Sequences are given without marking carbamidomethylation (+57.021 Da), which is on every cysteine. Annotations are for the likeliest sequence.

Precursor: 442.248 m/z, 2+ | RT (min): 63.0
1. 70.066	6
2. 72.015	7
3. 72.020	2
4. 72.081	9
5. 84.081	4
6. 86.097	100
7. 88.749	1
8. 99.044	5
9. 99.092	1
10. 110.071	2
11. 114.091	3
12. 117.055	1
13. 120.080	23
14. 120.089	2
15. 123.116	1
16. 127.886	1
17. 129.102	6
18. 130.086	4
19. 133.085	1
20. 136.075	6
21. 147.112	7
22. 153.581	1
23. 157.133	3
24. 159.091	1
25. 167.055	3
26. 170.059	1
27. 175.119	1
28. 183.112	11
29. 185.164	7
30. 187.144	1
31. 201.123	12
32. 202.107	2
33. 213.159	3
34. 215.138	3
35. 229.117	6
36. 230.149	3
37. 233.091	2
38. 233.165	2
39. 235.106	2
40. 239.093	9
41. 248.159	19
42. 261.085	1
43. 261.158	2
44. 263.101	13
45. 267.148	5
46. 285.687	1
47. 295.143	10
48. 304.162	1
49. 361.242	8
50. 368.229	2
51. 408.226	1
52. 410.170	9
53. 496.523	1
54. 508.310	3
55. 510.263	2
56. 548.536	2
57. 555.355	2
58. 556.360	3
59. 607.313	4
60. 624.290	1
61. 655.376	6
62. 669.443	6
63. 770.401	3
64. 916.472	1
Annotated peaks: [(84.081, "Imm-K-NH3"), (86.097, "Imm-L/I"), (120.080, "Imm-F"), (129.102, "y1-H2O"), (130.086, "y1-NH3"), (147.112, "y1"), (187.144, "int IT-CO"), (201.123, "a2"), (215.138, "int IT"), (229.117, "b2"), (230.149, "y2-H2O"), (233.165, "int FI-CO"), (235.106, "int DF-CO"), (248.159, "y2"), (261.158, "int FI"), (263.101, "int DF"), (267.148, "int FF-CO"), (295.143, "int FF"), (361.242, "y3"), (408.226, "int FFI"), (410.170, "int DFF"), (508.310, "y4"), (655.376, "y5"), (770.401, "y6")]
Interpretation: LDFFITK
Confidence: high, 99%
Modified residues: none; From protein: DUF481 domain-containing protein (NITMOv2_0200, A0A0K2G6T4); Species: Nitrospira moscoviensis; Order taken from the database: none

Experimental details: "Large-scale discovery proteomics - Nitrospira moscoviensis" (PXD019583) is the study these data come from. Source species: Nitrospira moscoviensis. Sample conditions: run type: fraction series; strain: M-1; genome: NZ_CP011801.1; material: cells; medium: NOB mineral salts medium with nitrite; setting: membrane bioreactor, steady state; extract: soluble protein fraction, high pH reversed-phase fractionated; fraction: high pH fraction 8. Protease: trypsin. Instrument | Q Exactive.